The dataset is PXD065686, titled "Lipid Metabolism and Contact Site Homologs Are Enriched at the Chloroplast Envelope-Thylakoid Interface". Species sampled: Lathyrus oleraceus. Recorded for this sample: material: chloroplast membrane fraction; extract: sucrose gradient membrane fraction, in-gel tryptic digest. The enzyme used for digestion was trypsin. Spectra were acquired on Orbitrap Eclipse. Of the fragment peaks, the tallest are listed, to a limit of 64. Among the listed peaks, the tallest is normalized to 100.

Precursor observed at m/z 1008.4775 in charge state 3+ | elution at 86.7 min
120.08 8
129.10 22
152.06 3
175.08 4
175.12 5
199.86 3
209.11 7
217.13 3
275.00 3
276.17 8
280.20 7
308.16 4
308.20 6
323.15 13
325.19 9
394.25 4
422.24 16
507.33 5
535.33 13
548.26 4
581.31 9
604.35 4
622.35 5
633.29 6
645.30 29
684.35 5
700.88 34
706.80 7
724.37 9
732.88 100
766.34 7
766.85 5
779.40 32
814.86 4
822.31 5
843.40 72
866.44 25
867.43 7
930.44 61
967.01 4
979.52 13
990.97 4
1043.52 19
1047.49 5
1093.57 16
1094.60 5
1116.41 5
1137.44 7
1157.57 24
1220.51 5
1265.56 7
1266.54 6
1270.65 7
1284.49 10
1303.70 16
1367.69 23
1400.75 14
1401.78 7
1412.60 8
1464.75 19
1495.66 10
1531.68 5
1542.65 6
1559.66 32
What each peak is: y(1) +R at 175.12, y(5) at 645.30, y(5)^2 at 323.15, y(7) +PT at 843.40, y(8) +S at 930.44, y(9) +L at 1043.52, y(10) +N at 1157.57, y(11) +L at 1270.65, y(12) +P at 1367.69, y(12)^2 at 684.35, y(13) +P at 1464.75, y(13)^2 at 732.88, b(2) +FK at 276.17, b(11) at 1265.56, b(11)^2 at 633.29, b(12) +M[Oxidation] at 1412.60, b(12)^2 at 706.80, b(13) +F at 1559.66, b(18)^2 at 1047.49, y(5)-CH4SO at 581.31, y(7)-CH4SO at 779.40, y(8)-CH4SO at 866.44, y(9)-CH4SO at 979.52, y(10)-CH4SO at 1093.57, y(12)-CH4SO at 1303.70, y(13)-CH4SO at 1400.75, y(13)-CH4SO^2 at 700.88, y(13)-NH3^2 at 724.37, b(13)-CH4SO at 1495.66, b(13)-NH3 at 1542.65, a(13) at 1531.68, int. PPL at 308.20, int. PLN at 325.19, int. KPAP at 394.25, int. PPLN at 422.24, int. PPLNL at 535.33, int. PPLNLS at 622.35, Imm-F at 120.08
ID: FKPAPTSC[Carbamidomethyl]FNDM[Oxidation]FPPLNLSPTPPM[Oxidation]ER
ID confidence: high, 99%
Modified residues: carbamidomethylation on C8, oxidation on M12 and oxidation on M24 | Calculated mass: 3022.4027 Da | Mass error: +2.6 ppm | Share of listed intensity explained: 82% | Backbone bonds with an ion: 12 of 25 | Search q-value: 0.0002 | From protein: Chromophore lyase CRL, chloroplastic (KIW84_051812, A0A9D4WL17) | Protein positions: 226-251 | Species: Pisum sativum | Residues whose order the peaks leave open: F1-K2, P3-D11, P20-T21, P22-E25